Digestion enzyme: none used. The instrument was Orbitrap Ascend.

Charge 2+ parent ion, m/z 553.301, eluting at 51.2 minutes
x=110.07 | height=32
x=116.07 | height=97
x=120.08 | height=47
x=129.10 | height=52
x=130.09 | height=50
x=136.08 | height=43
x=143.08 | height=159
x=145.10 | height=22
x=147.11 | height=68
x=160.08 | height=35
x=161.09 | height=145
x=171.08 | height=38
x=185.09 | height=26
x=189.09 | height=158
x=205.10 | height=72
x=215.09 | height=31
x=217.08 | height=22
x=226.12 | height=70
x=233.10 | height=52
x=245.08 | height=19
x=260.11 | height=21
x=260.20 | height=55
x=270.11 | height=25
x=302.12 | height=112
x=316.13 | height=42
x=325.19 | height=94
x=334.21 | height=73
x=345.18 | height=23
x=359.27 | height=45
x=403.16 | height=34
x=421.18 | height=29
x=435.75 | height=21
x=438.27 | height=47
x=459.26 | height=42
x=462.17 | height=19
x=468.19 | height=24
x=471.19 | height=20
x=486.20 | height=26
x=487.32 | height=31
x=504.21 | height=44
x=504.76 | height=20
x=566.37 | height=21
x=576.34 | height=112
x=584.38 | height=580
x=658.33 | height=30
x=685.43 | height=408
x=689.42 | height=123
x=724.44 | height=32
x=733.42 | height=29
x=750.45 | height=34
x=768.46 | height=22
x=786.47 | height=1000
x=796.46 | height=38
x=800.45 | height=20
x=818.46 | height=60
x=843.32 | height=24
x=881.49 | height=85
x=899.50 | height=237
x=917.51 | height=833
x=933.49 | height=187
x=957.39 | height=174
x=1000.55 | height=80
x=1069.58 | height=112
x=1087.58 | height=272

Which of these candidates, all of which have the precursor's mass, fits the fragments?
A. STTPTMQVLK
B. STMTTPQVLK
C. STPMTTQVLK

B. b and y ions matched to peaks: 7 for A, 11 for B and 8 for C.

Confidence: 99%
Annotation: y1-H2O (129.10); y1-NH3 (130.09); y1 (147.11); a2 (161.09); b2-H2O (171.08); b2 (189.09); internal TM-CO (205.10); internal TM-H2O (215.09); internal PQ (226.12); internal TM (233.10); y2 (260.20); b3-H2O (302.12); internal PQV (325.19); y6-H2O^2 (334.21); y3 (359.27); b4-H2O (403.16); b4 (421.18); internal PQVL (438.27); y8^2 (459.26); y4 (487.32); b5-H2O (504.21); y5 (584.38); y6 (685.43); y7-H2O (768.46); y7 (786.47); y8-H2O (899.50); y8 (917.51); y9-H2O (1000.55)